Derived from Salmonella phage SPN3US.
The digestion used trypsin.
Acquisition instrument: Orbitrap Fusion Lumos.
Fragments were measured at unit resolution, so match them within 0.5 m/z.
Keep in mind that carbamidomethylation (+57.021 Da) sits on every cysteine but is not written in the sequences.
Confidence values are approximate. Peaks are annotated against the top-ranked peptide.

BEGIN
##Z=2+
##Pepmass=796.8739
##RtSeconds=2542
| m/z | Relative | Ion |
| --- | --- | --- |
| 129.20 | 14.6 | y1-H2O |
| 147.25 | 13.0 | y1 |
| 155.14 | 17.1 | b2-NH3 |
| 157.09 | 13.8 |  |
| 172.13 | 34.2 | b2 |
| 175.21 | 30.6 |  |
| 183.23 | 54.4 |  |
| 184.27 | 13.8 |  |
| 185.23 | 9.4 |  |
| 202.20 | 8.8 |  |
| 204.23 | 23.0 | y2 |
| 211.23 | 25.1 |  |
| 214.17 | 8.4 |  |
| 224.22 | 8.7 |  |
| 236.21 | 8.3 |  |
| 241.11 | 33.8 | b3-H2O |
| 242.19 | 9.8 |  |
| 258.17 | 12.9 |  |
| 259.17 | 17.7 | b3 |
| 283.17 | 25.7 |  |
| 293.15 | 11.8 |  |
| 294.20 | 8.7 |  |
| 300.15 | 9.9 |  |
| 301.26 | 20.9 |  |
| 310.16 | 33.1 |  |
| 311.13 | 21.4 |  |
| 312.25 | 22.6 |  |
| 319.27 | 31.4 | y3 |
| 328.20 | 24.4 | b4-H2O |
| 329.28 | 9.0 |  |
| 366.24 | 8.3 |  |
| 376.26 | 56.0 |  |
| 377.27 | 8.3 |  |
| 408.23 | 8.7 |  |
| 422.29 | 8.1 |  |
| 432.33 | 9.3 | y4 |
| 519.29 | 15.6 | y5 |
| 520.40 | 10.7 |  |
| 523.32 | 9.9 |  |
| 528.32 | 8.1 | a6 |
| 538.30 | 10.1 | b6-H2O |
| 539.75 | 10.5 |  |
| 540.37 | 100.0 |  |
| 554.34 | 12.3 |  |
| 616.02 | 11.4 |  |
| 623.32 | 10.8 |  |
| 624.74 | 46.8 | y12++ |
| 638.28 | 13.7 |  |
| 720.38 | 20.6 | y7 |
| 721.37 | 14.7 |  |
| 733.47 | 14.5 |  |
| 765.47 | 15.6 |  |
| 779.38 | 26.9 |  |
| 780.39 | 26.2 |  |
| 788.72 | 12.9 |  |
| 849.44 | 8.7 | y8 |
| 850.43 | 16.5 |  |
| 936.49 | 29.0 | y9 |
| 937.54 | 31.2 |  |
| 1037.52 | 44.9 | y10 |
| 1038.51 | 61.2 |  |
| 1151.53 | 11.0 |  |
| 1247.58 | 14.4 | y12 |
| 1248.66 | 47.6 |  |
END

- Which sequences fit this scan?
  GNSSPITSESNSIDGK [99%]

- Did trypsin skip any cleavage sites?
  No site was missed.

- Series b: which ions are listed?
  b2 and b3.